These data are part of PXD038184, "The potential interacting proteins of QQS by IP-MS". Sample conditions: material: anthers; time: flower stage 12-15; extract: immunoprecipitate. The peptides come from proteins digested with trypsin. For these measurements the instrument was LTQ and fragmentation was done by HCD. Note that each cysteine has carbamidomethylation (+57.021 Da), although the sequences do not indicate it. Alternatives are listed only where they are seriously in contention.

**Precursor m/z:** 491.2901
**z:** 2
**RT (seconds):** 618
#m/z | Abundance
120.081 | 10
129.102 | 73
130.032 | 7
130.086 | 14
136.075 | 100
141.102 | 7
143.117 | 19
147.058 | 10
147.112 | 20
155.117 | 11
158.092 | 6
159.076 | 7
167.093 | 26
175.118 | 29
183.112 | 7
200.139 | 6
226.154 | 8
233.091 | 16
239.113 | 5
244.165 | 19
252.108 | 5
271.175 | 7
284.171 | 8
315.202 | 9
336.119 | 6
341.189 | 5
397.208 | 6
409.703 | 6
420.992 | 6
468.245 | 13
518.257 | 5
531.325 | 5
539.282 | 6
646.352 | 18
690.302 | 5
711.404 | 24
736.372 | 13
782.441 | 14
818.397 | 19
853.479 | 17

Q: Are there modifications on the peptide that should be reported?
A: No, nothing to report.

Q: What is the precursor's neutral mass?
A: Take the m/z, subtract 1.00728, multiply what remains by 2, and you get 980.566 Da.

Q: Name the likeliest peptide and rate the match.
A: KAAPVAEAPK, 0.99

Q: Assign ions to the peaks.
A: 147.112 [y(1)], 244.165 [y(2)], 315.202 [y(3)], 711.404 [y(7)], 782.441 [y(8)], 853.479 [y(9)], 200.139 [b(2)], 271.175 [b(3)], 129.102 [y(1)-18], 130.086 [y(1)-17], 226.154 [y(2)-18], 183.112 [b(2)-17], 397.208 [internal-PVAE], 468.245 [internal-PVAEA]

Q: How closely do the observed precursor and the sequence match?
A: Calculated m/z 491.2900 implies an error of +0.2 ppm.

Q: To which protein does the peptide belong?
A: Probable elongation factor 1-gamma 2 (At1g57720, Q9FVT2), residues 232 to 241 (other genes whose proteins hold it: 3).